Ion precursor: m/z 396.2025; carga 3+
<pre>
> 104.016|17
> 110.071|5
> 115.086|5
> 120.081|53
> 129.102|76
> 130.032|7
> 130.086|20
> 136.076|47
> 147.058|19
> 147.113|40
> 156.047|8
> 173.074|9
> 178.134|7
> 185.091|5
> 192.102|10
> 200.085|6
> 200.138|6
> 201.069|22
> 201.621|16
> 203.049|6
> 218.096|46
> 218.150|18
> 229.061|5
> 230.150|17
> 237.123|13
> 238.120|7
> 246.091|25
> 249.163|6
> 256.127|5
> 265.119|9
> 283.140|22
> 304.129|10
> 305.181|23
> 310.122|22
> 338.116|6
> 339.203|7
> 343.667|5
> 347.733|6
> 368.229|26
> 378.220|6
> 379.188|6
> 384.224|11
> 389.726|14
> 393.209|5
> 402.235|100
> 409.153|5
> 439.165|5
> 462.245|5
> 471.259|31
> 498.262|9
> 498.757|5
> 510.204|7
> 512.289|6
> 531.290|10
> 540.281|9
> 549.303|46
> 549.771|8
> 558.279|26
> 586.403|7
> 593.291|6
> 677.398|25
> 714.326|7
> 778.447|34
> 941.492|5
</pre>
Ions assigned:
* 147.113 = y1
* 218.150 = y2
* 305.181 = y3
* 402.235 = y4
* 201.621 = y4(2+)
* 549.303 = y5
* 677.398 = y6
* 339.203 = y6(2+)
* 778.447 = y7
* 389.726 = y7(2+)
* 471.259 = y8(2+)
* 558.279 = y9(2+)
* 246.091 = b2
* 409.153 = b3
* 510.204 = b4
* 129.102 = y1-H2O
* 130.086 = y1-NH3
* 200.138 = y2-H2O
* 384.224 = y4-H2O
* 531.290 = y5-H2O
* 549.771 = y9-NH3(2+)
* 218.096 = a2
* 185.091 = internal-PS
* 230.150 = internal-TK
* 237.123 = internal-YT-CO
* 238.120 = internal-PSA-H2O
* 256.127 = internal-PSA
* 265.119 = internal-YT
* 310.122 = internal-C(pam)Y-CO
* 338.116 = internal-C(pam)Y
* 439.165 = internal-C(pam)YT
* 540.281 = internal-YTKF
* 120.081 = imm(F)
* 136.076 = imm(Y)
Peptide: AC(pam)YTKFPSAK
ID confidence: 90%
PTMs: propionamide on C2; Elemental formula: C54H83N13O15S; Theoretical neutral mass: 1185.5852 Da; Precursor error: +0.4 ppm; Bonds covered: 9 of 9; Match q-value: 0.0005; Species: Akkermansia muciniphila; Precursor neutral mass: 1185.586 Da

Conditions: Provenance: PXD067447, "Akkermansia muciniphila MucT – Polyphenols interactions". Sample organism: Akkermansia muciniphila ATCC BAA-835. Recorded for this sample: strain: MucT (ATCC BAA-835); material: cells; medium: basal medium; treatment: vehicle control; time: 12 h. Digestion: trypsin. Fragment spectra were generated by HCD and measured on Orbitrap Exploris 480.